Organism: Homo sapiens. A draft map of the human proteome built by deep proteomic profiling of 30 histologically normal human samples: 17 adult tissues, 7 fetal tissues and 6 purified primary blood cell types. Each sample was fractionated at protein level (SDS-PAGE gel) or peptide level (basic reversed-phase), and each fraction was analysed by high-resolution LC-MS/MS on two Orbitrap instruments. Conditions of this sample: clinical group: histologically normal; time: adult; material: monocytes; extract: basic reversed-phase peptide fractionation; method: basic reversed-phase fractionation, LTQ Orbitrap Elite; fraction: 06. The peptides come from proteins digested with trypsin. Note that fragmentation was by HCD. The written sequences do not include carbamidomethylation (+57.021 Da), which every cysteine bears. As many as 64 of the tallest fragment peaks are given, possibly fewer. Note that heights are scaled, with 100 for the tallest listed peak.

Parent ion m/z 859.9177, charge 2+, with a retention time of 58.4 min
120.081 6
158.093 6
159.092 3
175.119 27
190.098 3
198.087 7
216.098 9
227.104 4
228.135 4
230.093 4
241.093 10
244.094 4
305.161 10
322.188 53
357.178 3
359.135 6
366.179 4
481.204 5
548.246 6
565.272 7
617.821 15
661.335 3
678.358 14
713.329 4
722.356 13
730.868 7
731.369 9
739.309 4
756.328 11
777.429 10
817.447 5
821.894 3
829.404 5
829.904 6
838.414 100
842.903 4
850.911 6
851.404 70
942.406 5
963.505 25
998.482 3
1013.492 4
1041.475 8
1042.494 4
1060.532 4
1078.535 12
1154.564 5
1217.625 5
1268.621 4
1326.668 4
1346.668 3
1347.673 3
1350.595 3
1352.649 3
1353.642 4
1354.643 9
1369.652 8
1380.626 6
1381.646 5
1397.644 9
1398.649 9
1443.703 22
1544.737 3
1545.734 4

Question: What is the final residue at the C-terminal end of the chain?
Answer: Arginine (R).

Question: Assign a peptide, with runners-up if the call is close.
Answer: [Carbamyl]-SQPERDWVLNEFR
Conf.: near certain
Other candidates: none

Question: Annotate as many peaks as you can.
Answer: 851.404 [precursor-NH3^2], 322.188 [y2], 175.119 [y1], 963.505 [y7], 1443.703 [y11-NH3], 617.821 [y9^2], 678.358 [y5], 722.356 [y11-NH3^2], 1078.535 [y8], 756.328 [b6], 777.429 [y6], 241.093 [b2-H2O], 305.161 [y2-NH3], 1398.649 [b11 iso1], 731.369 [y11^2 iso1], 1397.644 [b11], 216.098 [internal NE-CO], 1369.652 [a11], 1041.475 [b8], 565.272 [y4], 730.868 [y11^2], 158.093 [y1-NH3], 120.081 [F immonium], 548.246 [y4-NH3], 850.911 [precursor-H2O^2], 1380.626 [b11-NH3], 1154.564 [b9], 942.406 [b7], 739.309 [b6-NH3], 227.104 [internal PE], 244.094 [internal NE], 228.135 [internal LN], 1060.532 [y8-H2O], 357.178 [internal LNE], 661.335 [y5-NH3], 159.092 [W immonium]

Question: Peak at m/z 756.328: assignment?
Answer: You are looking at b6 at m/z 756.328, which corresponds to the first 6 residues (SQPERD), charge 1+.

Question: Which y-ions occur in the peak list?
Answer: y1, y2, y4, y5, y6, y7, y8, y9 and y11.

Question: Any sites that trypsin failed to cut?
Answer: After R5; 1 in total.